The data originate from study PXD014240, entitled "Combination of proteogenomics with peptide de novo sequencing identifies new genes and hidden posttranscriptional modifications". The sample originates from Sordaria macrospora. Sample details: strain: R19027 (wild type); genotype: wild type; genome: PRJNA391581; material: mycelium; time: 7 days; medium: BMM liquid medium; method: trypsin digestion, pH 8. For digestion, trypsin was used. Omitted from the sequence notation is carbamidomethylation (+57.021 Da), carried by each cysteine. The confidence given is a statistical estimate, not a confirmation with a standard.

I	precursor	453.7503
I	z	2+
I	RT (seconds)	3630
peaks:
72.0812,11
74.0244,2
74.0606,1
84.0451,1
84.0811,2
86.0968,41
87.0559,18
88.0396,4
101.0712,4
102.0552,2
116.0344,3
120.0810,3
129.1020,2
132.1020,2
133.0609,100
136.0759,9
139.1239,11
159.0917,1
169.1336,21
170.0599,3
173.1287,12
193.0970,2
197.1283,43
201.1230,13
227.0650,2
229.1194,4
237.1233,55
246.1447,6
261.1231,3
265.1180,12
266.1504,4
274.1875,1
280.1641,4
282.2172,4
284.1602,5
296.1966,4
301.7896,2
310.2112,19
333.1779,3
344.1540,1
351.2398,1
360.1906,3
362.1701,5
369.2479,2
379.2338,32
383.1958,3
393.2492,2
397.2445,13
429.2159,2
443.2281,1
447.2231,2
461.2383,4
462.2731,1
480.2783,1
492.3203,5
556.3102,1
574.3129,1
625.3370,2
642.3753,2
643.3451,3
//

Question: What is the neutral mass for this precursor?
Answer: 905.486 Da = 2 × (m/z − 1.00728).

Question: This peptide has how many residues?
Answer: Residues: 8.

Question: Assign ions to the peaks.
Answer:
- y1, 133.0609
- a2, 237.1233
- internal-PV, 197.1283
- immonium L/I, 86.0968
- internal-PV-CO, 169.1336
- internal-PVI, 310.2112
- immonium N, 87.0559
- internal-IS, 201.1230
- internal-PVIS, 397.2445
- internal-IS-CO, 173.1287
- b2, 265.1180
- immonium V, 72.0812
- immonium Y, 136.0759
- y2, 246.1447
- b3, 362.1701
- b4, 461.2383
- y2-NH3, 229.1194
- b6-H2O, 643.3451
- y3, 333.1779
- y1-NH3, 116.0344
- internal-YP, 261.1231
- internal-YPV, 360.1906
- y6, 642.3753
- b4-H2O, 443.2281
- b5-H2O, 556.3102
- a1, 74.0606

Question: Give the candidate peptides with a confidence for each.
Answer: TYPVISIN (99%)